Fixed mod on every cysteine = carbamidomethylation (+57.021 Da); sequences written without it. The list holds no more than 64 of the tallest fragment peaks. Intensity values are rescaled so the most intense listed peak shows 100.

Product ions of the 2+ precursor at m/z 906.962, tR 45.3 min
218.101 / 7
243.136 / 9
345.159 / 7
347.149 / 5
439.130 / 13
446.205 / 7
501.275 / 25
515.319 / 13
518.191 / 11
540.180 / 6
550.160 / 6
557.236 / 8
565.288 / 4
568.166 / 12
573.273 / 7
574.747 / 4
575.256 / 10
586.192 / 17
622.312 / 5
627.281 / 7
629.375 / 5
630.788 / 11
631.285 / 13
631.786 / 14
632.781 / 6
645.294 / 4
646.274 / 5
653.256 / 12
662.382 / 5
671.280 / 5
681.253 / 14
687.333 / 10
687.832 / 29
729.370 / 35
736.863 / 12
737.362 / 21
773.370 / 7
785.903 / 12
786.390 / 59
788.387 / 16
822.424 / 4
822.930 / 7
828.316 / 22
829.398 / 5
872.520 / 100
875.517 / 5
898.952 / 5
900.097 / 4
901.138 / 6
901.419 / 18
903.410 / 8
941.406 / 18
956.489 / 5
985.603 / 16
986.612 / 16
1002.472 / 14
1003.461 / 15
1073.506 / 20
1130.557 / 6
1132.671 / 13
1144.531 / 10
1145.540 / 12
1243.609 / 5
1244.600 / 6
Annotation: y5+ (515.32), y6+ (662.38), y8+ (872.52), y9+ (985.60), y10+ (1132.67), y13++ (785.90), b2+ (243.14), b4+ (518.19), b5+ (681.25), b6+ (828.32), b7+ (941.41), a5+ (653.26), CDY internal (439.13), ECDY internal (568.17), CDYF internal (586.19), y9+ iso1 (986.61)
Best candidate: IECDYFIPLFGLTPK, secure
Modified residues: only the fixed ones; Share of listed intensity explained: 37%; Residues the ladder does not order: I1-E2, C3-D4, P8-L9, G11-K15
Likely co-fragmented peptide: NMVTGAAQMDGAILVVAATDGPMPQTR (3+), giving b3+ (345.16), b4+ (446.21), y4+ (501.28), y6+ (729.37), y7+ (786.39), y8+ (901.42), y10+ (1073.51), y11+ (1144.53), y12+ (1243.61)

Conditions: The sample under study is from Flavobacterium sp. F52. The sample: strain: DSM2064 (UW101); material: whole cells; medium: minimal A medium with xyloglucan. Protein digestion was performed with trypsin. The instrument used was Orbitrap Fusion.